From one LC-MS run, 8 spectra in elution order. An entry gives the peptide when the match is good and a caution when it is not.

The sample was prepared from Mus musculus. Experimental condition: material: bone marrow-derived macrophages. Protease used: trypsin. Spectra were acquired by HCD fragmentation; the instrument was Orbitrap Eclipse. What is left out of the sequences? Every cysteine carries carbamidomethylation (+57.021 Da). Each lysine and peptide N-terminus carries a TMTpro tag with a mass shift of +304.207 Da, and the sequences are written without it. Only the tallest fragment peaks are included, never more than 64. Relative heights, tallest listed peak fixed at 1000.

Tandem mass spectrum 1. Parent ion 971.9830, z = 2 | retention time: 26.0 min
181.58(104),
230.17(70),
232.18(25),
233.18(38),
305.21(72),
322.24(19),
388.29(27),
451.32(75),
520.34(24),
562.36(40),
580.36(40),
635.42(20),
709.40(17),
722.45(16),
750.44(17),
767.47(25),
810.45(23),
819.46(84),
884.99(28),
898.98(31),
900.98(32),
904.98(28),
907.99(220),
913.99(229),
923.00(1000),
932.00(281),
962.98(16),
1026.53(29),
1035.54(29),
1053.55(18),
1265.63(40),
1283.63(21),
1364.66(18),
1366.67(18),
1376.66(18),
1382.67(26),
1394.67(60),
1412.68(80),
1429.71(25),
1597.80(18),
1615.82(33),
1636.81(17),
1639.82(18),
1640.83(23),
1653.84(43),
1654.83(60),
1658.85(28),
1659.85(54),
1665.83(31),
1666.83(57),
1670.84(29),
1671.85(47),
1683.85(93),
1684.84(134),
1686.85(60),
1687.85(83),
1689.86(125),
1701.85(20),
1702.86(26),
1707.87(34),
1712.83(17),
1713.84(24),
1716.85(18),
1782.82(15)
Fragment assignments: 451.32 [y1], 580.36 [y2], 709.40 [y3], 810.45 [y4], 1026.53 [y6], 562.36 [b2], 750.44 [b4], 1283.63 [y9-H3PO4], 819.46 [b5-H3PO4], 1035.54 [b7-H3PO4], 1265.63 [b9-H3PO4], 1394.67 [b10-H3PO4], 635.42 [a3], 722.45 [a4], 923.00 [p-H3PO4++], 962.98 [p-H2O++], 305.21 [whole tag]
Sequences that fit: {"TRTSS[+79.9663]SETEEK": "high"}
Molecular formula: C64[13C]14H134N17[15N]4O33P; Monoisotopic mass: 1941.9542 Da; Error: -1.4 ppm; Bond coverage: 7 of 10; Species: Mus musculus

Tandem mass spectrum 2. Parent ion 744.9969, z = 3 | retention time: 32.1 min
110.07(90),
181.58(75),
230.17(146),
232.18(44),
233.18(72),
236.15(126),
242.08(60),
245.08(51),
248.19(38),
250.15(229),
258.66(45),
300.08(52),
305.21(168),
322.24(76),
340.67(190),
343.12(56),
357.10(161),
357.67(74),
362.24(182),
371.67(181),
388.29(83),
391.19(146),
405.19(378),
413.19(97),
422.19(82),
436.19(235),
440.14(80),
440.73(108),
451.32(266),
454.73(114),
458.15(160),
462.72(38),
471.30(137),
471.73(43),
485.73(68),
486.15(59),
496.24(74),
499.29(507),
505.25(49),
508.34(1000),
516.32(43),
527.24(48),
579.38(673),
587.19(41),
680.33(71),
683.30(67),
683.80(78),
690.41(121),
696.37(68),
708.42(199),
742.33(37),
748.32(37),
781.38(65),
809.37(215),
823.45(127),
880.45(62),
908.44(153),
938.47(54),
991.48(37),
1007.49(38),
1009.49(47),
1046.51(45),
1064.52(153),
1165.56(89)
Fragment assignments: 451.32 [y1], 508.34 [y2], 579.38 [y3], 708.42 [y4], 823.45 [y5], 938.47 [y6], 362.24 [b1], 499.29 [b2], 250.15 [b2++], 371.67 [b3++], 436.19 [b4++], 485.73 [b5++], 690.41 [y4-H2O], 1007.49 [y7-H3PO4], 1064.52 [y8-H3PO4], 1165.56 [y9-H3PO4], 527.24 [b6-H2O++], 471.30 [a2], 245.08 [internal DE], 110.07 [H immonium], 305.21 [whole tag]
Sequences that fit: {"GHY[+79.9663]EVTGS[+79.9663]DDEAGK": "moderate", "GHY[+79.9663]EVT[+79.9663]GSDDEAGK": "very low"}
Localization is not certain.
Species: Mus musculus

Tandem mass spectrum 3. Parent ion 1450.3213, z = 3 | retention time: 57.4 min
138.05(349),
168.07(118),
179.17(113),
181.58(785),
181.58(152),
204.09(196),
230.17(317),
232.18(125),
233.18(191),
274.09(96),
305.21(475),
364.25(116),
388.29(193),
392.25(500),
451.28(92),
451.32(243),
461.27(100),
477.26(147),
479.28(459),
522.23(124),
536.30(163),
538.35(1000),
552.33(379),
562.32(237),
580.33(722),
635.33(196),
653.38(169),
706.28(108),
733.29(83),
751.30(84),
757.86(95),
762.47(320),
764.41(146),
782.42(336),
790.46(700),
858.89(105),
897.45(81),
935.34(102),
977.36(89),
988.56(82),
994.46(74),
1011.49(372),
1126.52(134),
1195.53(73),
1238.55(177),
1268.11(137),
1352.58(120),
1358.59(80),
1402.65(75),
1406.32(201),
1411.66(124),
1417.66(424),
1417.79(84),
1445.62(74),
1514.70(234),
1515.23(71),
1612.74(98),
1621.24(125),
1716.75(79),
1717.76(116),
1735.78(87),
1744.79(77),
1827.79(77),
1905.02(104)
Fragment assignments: 451.32 [y1], 538.35 [y2], 653.38 [y3], 782.42 [y4], 897.45 [y5], 1011.49 [y6], 1126.52 [y7], 392.25 [b1], 479.28 [b2], 580.33 [b3], 790.46 [b5], 988.56 [b7], 1268.11 [b22++], 764.41 [y4-H2O], 994.46 [y6-NH3], 1195.53 [y8-H3PO4], 1358.59 [y9-H3PO4], 1514.70 [y10-H3PO4], 757.86 [y10-H3PO4++], 1716.75 [y12-H3PO4], 858.89 [y12-H3PO4++], 1827.79 [y30-H2O++], 461.27 [b2-H2O], 562.32 [b3-H2O], 1717.76 [b29-H2O++], 364.25 [a1], 451.28 [a2], 552.33 [a3], 762.47 [a5], 1417.66 [p-H3PO4+++], 522.23 [internal SDRY], 305.21 [whole tag]
Sequences that fit: {"SSTPLPTVSSSAENTRQNGSNDSDRYS[+79.9663]DNDEDSK": "high"}
Molecular formula: C159[13C]14H277N48[15N]4O76P; Monoisotopic mass: 4347.9498 Da; Error: -1.8 ppm; Bond coverage: 13 of 33; Species: Mus musculus

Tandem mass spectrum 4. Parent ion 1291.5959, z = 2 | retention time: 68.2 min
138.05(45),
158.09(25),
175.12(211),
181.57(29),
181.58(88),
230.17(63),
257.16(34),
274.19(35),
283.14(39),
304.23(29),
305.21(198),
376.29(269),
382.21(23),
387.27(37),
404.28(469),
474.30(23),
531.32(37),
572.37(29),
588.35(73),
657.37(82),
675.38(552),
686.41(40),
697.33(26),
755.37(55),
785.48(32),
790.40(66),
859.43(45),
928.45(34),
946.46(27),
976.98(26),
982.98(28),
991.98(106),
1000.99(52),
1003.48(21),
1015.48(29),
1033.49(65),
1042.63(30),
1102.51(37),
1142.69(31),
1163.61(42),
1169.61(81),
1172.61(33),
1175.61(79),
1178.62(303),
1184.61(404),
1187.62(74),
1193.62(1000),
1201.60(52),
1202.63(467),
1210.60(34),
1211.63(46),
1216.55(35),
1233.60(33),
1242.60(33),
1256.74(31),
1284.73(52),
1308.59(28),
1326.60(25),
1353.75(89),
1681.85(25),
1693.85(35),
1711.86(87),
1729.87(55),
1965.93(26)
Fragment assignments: 175.12 [y1], 274.19 [y2], 387.27 [y3], 474.30 [y4], 531.32 [y5], 588.35 [y6], 675.38 [y7], 790.40 [y8], 404.28 [b1], 572.37 [b3], 686.41 [b4], 785.48 [b5], 1042.63 [b7], 1284.73 [b9], 158.09 [y1-NH3], 257.16 [y2-NH3], 657.37 [y7-H2O], 859.43 [y9-H3PO4], 946.46 [y10-H3PO4], 1033.49 [y11-H3PO4], 1353.75 [b10-H3PO4], 376.29 [a1], 1256.74 [a9], 1242.60 [p-H3PO4++], 283.14 [internal PAN], 382.21 [internal PANV], 305.21 [whole tag]
Sequences that fit: {"VPANVTRQNS[+79.9663]SSS[+79.9663]DSGGSIVR": "moderate", "VPANVTRQNS[+79.9663]SS[+79.9663]SDSGGSIVR": "very low"}
Localization is not certain.
Species: Mus musculus

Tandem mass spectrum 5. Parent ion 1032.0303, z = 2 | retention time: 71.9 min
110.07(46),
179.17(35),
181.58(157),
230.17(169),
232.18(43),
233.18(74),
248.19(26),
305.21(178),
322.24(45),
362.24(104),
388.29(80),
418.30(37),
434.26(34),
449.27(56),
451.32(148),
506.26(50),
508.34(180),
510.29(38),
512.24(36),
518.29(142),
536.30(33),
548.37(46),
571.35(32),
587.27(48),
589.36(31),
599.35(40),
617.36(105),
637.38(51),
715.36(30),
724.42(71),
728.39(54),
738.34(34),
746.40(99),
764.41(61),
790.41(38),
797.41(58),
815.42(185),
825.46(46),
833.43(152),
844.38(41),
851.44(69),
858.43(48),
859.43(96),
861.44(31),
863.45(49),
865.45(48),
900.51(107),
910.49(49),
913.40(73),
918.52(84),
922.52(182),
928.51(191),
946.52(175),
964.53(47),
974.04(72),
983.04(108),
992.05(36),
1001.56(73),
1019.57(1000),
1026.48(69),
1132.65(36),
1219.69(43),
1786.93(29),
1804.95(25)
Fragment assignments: 451.32 [y1], 508.34 [y2], 637.38 [y3], 724.42 [y4], 825.46 [y5], 922.52 [y6], 1019.57 [y7], 510.29 [y7++], 1132.65 [y8], 1219.69 [y9], 362.24 [b1], 449.27 [b2], 844.38 [b5], 1001.56 [y7-H2O], 518.29 [b3-H3PO4], 617.36 [b4-H3PO4], 746.40 [b5-H3PO4], 833.43 [b6-H3PO4], 913.40 [b6-H2O], 946.52 [b7-H3PO4], 1026.48 [b7-H2O], 983.04 [p-H3PO4++], 512.24 [internal PPTSE], 305.21 [whole tag]
Sequences that fit: {"GSS[+79.9663]VESLPPTSEGK": "very high"}
Molecular formula: C73[13C]14H146N17[15N]4O33P; Monoisotopic mass: 2062.0481 Da; Error: -1.0 ppm; Bond coverage: 11 of 13; Species: Mus musculus

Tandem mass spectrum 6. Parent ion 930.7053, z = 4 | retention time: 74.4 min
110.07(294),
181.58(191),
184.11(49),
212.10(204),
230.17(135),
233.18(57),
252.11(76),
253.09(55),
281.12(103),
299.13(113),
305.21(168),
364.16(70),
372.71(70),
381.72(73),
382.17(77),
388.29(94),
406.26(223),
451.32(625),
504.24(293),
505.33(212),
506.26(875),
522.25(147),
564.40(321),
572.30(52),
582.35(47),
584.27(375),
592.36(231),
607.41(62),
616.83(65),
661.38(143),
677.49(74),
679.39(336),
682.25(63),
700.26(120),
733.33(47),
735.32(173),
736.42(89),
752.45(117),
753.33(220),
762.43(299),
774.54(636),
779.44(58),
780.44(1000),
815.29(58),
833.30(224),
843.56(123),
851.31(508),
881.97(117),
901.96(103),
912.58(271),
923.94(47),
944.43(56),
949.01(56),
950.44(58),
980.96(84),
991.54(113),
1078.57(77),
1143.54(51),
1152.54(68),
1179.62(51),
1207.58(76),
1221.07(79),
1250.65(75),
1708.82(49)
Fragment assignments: 451.32 [y1], 564.40 [y2], 677.49 [y3], 774.54 [y4], 406.26 [b1], 505.33 [b2], 592.36 [b3], 679.39 [b4], 780.44 [b5], 991.54 [b7], 1078.57 [b8], 1179.62 [b9], 1250.65 [b10], 1708.82 [b14], 980.96 [b16++], 1152.54 [b19++], 1221.07 [b20++], 843.56 [y5-H3PO4], 661.38 [b4-H2O], 762.43 [b5-H2O], 1143.54 [b19-H2O++], 752.45 [a5], 184.11 [internal PN-CO], 212.10 [internal PN], 252.11 [internal HN], 253.09 [internal HD], 281.12 [internal PNS-H2O], 299.13 [internal PNS], 110.07 [H immonium], 305.21 [whole tag]
Sequences that fit: {"TVSSTPNSTAEEEAHDLTEHHNSS[+79.9663]PLLK": "high"}
Molecular formula: C142[13C]14H250N39[15N]4O59P; Monoisotopic mass: 3718.7973 Da; Error: -1.4 ppm; Bond coverage: 17 of 27; Species: Mus musculus

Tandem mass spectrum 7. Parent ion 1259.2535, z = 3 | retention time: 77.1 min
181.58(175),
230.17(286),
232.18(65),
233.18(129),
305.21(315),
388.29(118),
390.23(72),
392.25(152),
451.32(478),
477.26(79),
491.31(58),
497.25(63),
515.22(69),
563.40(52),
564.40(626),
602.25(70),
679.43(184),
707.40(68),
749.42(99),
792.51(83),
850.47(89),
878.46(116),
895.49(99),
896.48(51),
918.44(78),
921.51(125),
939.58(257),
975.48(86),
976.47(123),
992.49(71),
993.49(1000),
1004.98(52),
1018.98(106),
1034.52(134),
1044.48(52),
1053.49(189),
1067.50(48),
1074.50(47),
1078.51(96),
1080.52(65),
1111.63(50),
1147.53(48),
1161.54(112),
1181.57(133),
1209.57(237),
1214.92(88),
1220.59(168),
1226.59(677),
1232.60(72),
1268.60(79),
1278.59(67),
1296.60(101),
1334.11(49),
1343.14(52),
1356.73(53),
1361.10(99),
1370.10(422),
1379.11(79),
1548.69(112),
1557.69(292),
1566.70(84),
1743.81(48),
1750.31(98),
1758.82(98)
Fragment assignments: 451.32 [y1], 564.40 [y2], 679.43 [y3], 792.51 [y4], 939.58 [y5], 1111.63 [y7], 1356.73 [y10], 392.25 [b1], 749.42 [b5], 878.46 [b6], 993.49 [b7], 497.25 [b7++], 1080.52 [b8], 1209.57 [b9], 1296.60 [b10], 918.44 [b15++], 1018.98 [b17++], 1343.14 [y23-H3PO4++], 975.48 [b7-H2O], 976.47 [b7-NH3], 1278.59 [b10-H2O], 1053.49 [b18-H3PO4++], 1370.10 [b25-H3PO4++], 1557.69 [b28-H3PO4++], 850.47 [a6], 1181.57 [a9], 1268.60 [a10], 1226.59 [p-H3PO4+++], 305.21 [whole tag]
Sequences that fit: {"SSGGREDSESPGTQRSNS[+79.9663]SEASSGDFLDLK": "high", "SSGGREDSESPGTQRS[+79.9663]NSSEASSGDFLDLK": "very low", "SSGGREDSESPGTQRSNSS[+79.9663]EASSGDFLDLK": "very low"}
Localization is not certain.
Molecular formula: C138[13C]14H246N41[15N]4O64P; Monoisotopic mass: 3774.7467 Da; Error: -2.1 ppm; Bond coverage: 16 of 29; Species: Mus musculus

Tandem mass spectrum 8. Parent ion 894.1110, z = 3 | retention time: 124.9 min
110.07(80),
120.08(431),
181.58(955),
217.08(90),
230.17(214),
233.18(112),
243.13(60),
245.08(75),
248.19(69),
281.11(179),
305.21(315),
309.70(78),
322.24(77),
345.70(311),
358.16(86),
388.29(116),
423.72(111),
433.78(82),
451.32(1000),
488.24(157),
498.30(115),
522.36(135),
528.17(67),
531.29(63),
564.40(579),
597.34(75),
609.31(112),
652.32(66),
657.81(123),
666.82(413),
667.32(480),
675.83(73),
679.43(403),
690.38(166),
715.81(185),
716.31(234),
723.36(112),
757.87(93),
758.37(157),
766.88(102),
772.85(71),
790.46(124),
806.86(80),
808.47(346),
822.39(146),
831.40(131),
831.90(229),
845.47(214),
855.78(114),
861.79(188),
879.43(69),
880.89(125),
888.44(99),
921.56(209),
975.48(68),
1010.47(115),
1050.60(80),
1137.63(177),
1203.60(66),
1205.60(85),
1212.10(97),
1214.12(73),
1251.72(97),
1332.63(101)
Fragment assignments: 451.32 [y1], 564.40 [y2], 679.43 [y3], 808.47 [y4], 921.56 [y5], 1050.60 [y6], 1137.63 [y7], 690.38 [b3], 345.70 [b3++], 715.81 [b9++], 790.46 [y4-H2O], 423.72 [b5-H3PO4++], 975.48 [b6-H3PO4], 488.24 [b6-H3PO4++], 609.31 [b8-H3PO4++], 1332.63 [b9-H3PO4], 666.82 [b9-H3PO4++], 723.36 [b10-H3PO4++], 766.88 [b11-H3PO4++], 806.86 [b11-H2O++], 831.40 [b12-H3PO4++], 888.44 [p-NH3+++], 217.08 [internal SE], 243.13 [internal EL], 245.08 [internal ED], 358.16 [internal LED], 305.21 [whole tag], 667.32 [b9-H3PO4++ 13C], 716.31 [b9++ 13C], 831.90 [b12-H3PO4++ 13C]
Sequences that fit: {"RNDSS[+79.9663]ELEDLSELEDLK": "moderate", "RNDS[+79.9663]SELEDLSELEDLK": "very low"}
Localization is not certain.
Species: Mus musculus